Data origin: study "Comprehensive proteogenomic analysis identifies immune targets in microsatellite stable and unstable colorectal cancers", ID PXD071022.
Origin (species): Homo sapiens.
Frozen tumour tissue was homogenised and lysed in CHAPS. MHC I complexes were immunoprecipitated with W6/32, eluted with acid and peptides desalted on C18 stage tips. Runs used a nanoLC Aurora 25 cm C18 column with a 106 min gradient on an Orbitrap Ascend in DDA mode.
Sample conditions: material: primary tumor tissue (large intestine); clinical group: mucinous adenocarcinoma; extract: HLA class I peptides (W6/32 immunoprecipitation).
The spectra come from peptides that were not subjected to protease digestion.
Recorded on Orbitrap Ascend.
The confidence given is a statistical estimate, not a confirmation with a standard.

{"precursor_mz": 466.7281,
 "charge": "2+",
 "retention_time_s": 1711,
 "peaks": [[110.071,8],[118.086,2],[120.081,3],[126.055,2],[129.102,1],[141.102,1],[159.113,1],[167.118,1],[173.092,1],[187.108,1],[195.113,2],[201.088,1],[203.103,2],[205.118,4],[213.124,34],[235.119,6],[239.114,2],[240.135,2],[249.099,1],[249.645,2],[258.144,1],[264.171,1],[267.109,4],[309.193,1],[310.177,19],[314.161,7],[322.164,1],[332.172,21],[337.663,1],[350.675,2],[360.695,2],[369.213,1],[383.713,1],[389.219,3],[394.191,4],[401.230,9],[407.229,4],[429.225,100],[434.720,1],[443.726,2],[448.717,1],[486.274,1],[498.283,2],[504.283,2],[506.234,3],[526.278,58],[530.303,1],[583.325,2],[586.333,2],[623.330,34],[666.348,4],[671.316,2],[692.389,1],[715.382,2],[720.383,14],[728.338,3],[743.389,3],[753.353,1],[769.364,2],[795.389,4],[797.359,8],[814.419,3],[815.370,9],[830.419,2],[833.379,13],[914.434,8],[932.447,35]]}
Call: HEKEFGSV
Confidence in the match: strong, 90%
Not ruled out: none
Mods: none
Mass error: +1.8 ppm
Intensity explained: 19%
Bonds covered: 5 of 7
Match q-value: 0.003
Measured neutral mass: 931.442 Da
Order not fixed by the main ion series: K3-F5
Fragment assignments:
parent	932.45
b7	815.37
b7-H2O	797.36
imm H	110.07
y7	795.39
y2	205.12
b2	267.11
y6	666.35
b6	728.34
b4-H2O	506.23
imm F	120.08
b5	671.32
y1	118.09
a2	239.11
y2-H2O	187.11
b2-H2O	249.10